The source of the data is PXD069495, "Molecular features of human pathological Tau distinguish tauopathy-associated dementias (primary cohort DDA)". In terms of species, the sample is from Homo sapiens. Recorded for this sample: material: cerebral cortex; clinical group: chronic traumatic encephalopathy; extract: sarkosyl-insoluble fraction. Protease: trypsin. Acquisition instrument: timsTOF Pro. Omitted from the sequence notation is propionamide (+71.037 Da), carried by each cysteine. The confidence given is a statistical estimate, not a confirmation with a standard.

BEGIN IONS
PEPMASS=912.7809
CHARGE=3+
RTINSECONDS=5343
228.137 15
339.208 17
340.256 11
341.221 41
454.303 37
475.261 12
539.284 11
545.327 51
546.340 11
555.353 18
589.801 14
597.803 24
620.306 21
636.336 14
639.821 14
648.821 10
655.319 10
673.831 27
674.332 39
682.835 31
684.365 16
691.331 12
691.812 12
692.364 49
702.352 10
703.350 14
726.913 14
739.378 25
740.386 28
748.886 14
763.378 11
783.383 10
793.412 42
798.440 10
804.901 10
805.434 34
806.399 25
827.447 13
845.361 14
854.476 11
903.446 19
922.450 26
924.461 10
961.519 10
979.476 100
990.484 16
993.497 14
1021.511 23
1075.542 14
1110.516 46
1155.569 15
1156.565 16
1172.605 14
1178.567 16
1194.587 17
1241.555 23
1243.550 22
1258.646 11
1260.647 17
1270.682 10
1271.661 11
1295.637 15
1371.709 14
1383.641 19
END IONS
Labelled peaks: 545.327 is y(5), 692.364 is y(6), 793.412 is y(7), 922.450 is y(8), 979.476 is y(9), 1110.516 is y(10), 1241.555 is y(11), 1194.587 is b(11), 597.803 is b(11) 2+, 1295.637 is b(12), 990.484 is b(9)-H2O, 682.835 is b(13)-H2O 2+, 739.378 is b(14)-H2O 2+, 804.901 is b(15)-H2O 2+, 341.221 is internal-LQV
Proposed peptide: GLQVVEHACSVTSLMMGETM(ox)PSITK
Assignment confidence: fairly high
Modified residues: oxidation on M20; Formula: C114H194N30O39S4; Calculated mass: 2735.3002 Da; Bond coverage: 9 of 24; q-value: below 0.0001; Source protein: Methylmalonate-semialdehyde/malonate-semialdehyde dehydrogenase [acylating], mitochondrial (ALDH6A1, Q02252); Observed mass: 2735.321 Da